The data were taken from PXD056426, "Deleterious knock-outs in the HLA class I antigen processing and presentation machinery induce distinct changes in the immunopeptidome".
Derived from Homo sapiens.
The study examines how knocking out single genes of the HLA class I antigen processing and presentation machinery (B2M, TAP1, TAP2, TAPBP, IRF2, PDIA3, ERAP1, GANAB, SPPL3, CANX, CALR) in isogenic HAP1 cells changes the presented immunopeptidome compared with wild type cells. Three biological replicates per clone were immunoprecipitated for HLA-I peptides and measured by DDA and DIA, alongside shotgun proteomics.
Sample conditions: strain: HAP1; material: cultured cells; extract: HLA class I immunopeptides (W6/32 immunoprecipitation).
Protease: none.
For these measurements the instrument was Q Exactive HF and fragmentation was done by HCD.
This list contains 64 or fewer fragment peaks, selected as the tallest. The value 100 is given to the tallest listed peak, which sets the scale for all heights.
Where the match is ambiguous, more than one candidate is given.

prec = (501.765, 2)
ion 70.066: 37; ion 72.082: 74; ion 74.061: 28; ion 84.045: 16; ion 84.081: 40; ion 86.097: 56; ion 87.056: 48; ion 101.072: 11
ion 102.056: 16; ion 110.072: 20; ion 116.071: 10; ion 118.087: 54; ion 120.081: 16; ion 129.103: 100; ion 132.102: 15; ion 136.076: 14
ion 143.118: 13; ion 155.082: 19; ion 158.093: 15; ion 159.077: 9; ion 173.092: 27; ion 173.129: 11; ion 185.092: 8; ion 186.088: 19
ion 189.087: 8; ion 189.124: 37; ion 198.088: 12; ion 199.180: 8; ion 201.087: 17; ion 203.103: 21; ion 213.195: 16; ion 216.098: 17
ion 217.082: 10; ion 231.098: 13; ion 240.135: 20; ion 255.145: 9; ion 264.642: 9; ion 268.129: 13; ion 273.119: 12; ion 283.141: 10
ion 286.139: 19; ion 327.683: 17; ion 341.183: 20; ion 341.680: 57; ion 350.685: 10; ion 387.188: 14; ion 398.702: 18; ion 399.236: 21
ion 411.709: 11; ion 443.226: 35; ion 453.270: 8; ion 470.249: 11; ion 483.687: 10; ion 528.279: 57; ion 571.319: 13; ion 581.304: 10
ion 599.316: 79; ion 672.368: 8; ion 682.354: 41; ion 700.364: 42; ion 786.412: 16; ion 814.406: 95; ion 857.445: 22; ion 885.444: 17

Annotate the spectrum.
y1 +V 118.09, y2 +A 189.12, b3 +REI 399.24, b4 +E 528.28, b4^2 264.64, b5 +A 599.32, b6 +T 700.36, b6^2 350.69, b7 +N 814.41, b8 +A 885.44, b8^2 443.23, y3-17 286.14, y4-17 387.19, b5-18 581.30, b6-18 682.35, b6-18^2 341.68, b7-18^2 398.70, a5 571.32, a6 672.37, a7 786.41, a8 857.45, int. AT-18 155.08, int. NA-28 158.09, int. AT 173.09, int. NA 186.09, int. TN-18 198.09, int. EA 201.09, int. TN 216.10, immonium V 72.08, immonium T 74.06, immonium E-18 84.05, immonium L/I 86.10, immonium N 87.06, immonium E 102.06

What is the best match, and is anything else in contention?
#1 REIEATNAV [0.99]

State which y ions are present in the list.
y1 and y2.

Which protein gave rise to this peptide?
RanBP2-like and GRIP domain-containing protein 3 (RGPD3, A6NKT7), residues 1674 to 1682 (other genes whose proteins hold it: 2).

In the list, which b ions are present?
b3, b4, b5, b6, b7 and b8.